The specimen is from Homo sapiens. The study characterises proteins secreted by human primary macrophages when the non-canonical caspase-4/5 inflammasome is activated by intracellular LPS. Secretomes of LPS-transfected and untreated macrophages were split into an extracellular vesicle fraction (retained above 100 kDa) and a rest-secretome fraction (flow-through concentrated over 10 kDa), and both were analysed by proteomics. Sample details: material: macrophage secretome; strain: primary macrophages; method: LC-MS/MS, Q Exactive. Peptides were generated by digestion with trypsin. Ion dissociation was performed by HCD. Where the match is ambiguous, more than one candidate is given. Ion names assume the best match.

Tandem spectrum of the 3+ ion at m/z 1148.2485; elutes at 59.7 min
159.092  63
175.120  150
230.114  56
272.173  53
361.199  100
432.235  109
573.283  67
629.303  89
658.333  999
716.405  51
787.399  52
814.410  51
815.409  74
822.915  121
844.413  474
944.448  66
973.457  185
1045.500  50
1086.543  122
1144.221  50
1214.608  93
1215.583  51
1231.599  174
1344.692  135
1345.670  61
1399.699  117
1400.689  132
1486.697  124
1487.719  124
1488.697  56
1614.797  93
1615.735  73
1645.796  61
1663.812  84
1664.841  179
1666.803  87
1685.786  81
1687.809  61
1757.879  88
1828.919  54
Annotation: y5 = 658.333, y6 = 844.413, y7 = 973.457, b11 = 1231.599, y1 = 175.120, b12 = 1344.692, y12 = 1486.697, y8 = 1086.543, b15^2+ = 822.915, y11 = 1399.699, y3 = 432.235, y2 = 361.199, y9 = 1214.608, y13 = 1614.797, y14 = 1685.786, b7 = 815.409, b5 = 573.283, b8 = 944.448, imm. W = 159.092, int. TQ = 230.114, b17 = 1828.919, b14^2+ = 787.399, b15-NH3^2+ = 814.410, b9 = 1045.500
Possible sequences:
- LRGMDLEETSVLTQALAQSGQQLEWPEAWR (confidence 0.99)
Bonds covered: 20 of 29
From protein: Thymidine phosphorylase (TYMP, P19971)
Location: 80-109
Protein's organism: Homo sapiens
Residues the ladder does not order: L1-D5, L6-E7, S10-V11, T13-Q14, G20-Q21, P26-E27